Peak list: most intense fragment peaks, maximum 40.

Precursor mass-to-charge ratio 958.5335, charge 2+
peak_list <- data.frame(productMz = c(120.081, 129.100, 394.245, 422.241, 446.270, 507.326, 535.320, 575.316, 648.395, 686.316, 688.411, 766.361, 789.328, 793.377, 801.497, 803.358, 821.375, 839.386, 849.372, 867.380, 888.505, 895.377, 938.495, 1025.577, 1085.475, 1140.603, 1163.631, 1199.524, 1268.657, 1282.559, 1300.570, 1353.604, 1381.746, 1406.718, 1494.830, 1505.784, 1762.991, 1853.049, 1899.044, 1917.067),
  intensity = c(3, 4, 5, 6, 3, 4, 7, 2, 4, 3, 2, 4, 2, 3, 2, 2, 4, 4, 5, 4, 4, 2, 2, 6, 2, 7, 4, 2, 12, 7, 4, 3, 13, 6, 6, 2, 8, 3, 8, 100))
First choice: PGGPILLQDSHLIESLAR
Assignment confidence: 99%
Modified residues: none
Molecular formula: C85H142N24O26
Monoisotopic mass: 1915.0527 Da
Mass error: -0.1 ppm
Intensity explained: 28%
Bonds covered: 9 of 17
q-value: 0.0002
Measured neutral mass: 1915.052 Da
Residues the ladder does not order: P1-I5, S10-H11, S15-R18
Fragment annotation: y12 (1381.746), y11 (1268.657), b6 (535.320), y10 (1140.603), y9 (1025.577), y13 (1494.830), b5 (422.241), a5 (394.245), a6 (507.326), y4 (446.270), y7 (801.497), y5 (575.316), y6 (688.411)

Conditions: Cleaved with trypsin.